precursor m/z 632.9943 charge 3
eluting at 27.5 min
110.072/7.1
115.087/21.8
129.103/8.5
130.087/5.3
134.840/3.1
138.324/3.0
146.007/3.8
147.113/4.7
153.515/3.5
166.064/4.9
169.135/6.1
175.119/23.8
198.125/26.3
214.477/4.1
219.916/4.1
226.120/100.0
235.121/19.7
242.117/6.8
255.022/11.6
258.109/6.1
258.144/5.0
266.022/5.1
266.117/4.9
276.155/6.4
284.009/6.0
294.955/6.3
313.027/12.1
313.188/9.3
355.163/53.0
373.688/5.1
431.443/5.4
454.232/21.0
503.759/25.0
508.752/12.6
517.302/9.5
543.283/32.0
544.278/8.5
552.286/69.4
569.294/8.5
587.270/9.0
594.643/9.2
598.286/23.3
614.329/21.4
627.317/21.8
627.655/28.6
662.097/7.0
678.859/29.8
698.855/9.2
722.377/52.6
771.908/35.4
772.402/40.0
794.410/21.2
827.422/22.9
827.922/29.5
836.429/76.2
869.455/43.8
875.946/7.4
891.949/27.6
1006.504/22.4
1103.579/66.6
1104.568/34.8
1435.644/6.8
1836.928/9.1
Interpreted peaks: y1 (147.113), y2 (276.155), y4 (517.302), y8 (869.455), y9 (1006.504), y9++ (503.759), y10++ (552.286), y13++ (678.859), y14++ (722.377), y15++ (771.908), y16++ (836.429), b2 (226.120), b3 (355.163), b4 (454.232), b6 (598.286), b8 (794.410), y1-H2O (129.103), y1-NH3 (130.087), y2-H2O (258.144), y10-H2O++ (543.283), y16-H2O++ (827.422), y16-NH3++ (827.922), y17-NH3++ (891.949), a2 (198.125), prec-NH3+++ (627.317), PH internal (235.121), SGP internal (242.117), QE internal (258.109), PHGSAH internal (587.270), imm H (110.072), prec-NH3+++ M+1 (627.655)
Best match: PQEVSGPVPHGSAHLQEK (firm, 99%)
PTMs: none | Chemical formula: C82H129N25O27 | Precursor error: +6.4 ppm | Bonds covered: 11 of 17 | Observed mass: 1895.961 Da | Residues whose order the peaks leave open: P1-Q2, P7-V8, G11-H14, L15-Q16

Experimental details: Species sampled: Homo sapiens. Fragment ions were generated by HCD.